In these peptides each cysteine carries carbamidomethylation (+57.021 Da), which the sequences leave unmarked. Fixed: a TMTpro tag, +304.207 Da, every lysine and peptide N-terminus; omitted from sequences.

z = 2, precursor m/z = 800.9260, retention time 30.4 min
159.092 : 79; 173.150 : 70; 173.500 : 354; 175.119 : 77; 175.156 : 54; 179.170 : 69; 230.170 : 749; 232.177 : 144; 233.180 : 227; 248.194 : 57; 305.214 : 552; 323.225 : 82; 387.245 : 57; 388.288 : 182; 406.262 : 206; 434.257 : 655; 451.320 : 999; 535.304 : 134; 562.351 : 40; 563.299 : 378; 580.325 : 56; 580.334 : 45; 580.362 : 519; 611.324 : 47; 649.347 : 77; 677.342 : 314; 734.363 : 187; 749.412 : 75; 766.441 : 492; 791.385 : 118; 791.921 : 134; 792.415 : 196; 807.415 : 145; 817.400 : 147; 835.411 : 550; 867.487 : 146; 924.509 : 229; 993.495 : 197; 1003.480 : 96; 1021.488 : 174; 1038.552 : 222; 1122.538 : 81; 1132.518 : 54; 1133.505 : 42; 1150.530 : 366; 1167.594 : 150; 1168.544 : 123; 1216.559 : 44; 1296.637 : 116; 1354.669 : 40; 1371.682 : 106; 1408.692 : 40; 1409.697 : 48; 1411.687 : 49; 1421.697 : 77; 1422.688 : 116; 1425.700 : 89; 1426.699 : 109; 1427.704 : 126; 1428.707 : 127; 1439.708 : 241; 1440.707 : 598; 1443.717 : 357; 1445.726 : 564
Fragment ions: y1 +K at 451.32, y2 +E at 580.36, y3 +W at 766.44, y4 +T at 867.49, y5 +G at 924.51, y6 +N at 1038.55, y7 +E at 1167.59, b1 +E at 434.26, b2 +E at 563.30, b3 +N at 677.34, b4 +G at 734.36, b5 +T at 835.41, b6 +W at 1021.49, b7 +E at 1150.53, y2-H2O at 562.35, y3-NH3 at 749.41, b5-H2O at 817.40, b6-H2O at 1003.48, b7-H2O at 1132.52, b7-NH3 at 1133.51, a1 at 406.26, a2 at 535.30, a3 at 649.35, a5 at 807.42, a6 at 993.50, a7 at 1122.54, precursor-H2O²⁺ at 791.92, precursor-NH3²⁺ at 792.42, imm(W) at 159.09, cleaved tag at 305.21
Peptide: EENGTWEK
Confidence: almost certain, 99%
Mods: only the fixed ones | Calculated monoisotopic mass: 1599.8390 Da | Mass error: -1.0 ppm | Explained intensity: 59% | Bond coverage: 7 of 7 | Precursor neutral mass: 1599.837 Da | Order not fixed by the main ion series: none

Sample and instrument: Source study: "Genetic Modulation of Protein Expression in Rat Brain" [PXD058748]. Taxonomy: Rattus norvegicus. Conditions of this sample: material: whole brain. Protease: trypsin. Acquisition details: instrument Orbitrap Fusion, fragmentation HCD.